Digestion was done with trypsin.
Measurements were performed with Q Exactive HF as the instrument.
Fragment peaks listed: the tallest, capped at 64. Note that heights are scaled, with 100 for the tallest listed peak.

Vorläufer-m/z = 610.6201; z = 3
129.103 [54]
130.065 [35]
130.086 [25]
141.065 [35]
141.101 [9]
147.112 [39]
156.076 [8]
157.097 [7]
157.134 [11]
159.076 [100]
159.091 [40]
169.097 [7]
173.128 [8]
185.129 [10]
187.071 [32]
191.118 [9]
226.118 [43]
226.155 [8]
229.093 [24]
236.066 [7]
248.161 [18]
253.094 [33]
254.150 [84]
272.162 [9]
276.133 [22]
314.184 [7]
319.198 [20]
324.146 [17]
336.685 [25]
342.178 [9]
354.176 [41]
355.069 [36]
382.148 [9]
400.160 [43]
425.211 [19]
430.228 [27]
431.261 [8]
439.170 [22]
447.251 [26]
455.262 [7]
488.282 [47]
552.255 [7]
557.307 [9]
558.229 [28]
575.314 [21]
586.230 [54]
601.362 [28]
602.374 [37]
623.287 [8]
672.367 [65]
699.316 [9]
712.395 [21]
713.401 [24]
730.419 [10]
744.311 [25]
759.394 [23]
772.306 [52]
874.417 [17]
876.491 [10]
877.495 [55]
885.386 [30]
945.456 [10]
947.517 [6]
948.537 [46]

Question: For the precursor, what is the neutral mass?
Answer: Multiplying (m/z − 1.00728) by 3 gives a neutral mass of 1828.838 Da.

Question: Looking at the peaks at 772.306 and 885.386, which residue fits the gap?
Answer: The spacing of 113.080 matches leucine or isoleucine (L/I), whose residue mass is 113.084.

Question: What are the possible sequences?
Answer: DAFDHWLADSPQQATK - 99%

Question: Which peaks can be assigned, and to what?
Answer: y(1) (147.112), y(2) (248.161), y(3) (319.198), y(4) (447.251), y(5) (575.314), y(6) (672.367), y(6)^2+ (336.685), y(7) (759.394), y(8) (874.417), y(9) (945.456), b(2) (187.071), b(5) (586.230), b(6) (772.306), b(7) (885.386), y(1)-18 (129.103), y(1)-17 (130.086), y(4)-17 (430.228), y(5)-18 (557.307), a(2) (159.076), a(5) (558.229), a(6) (744.311), int(PQQ) (354.176), int(FDH) (400.160), int(PQQA) (425.211), int(DHW) (439.170), int(DHWL) (552.255), immonium W (159.091)

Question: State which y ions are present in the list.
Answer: y1, y2, y3, y4, y5, y6, y7, y8 and y9.

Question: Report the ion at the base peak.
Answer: The peak at m/z 159.076 is the ion a(2), which here means the first 2 residues (DA), charge 1+, minus CO.

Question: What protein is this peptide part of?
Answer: DNA topoisomerase 4 subunit B (parE, A0A1I7N0Q0, Hyphomicrobium facile), residues 388 to 403; it is shared, with other genes numbering 1.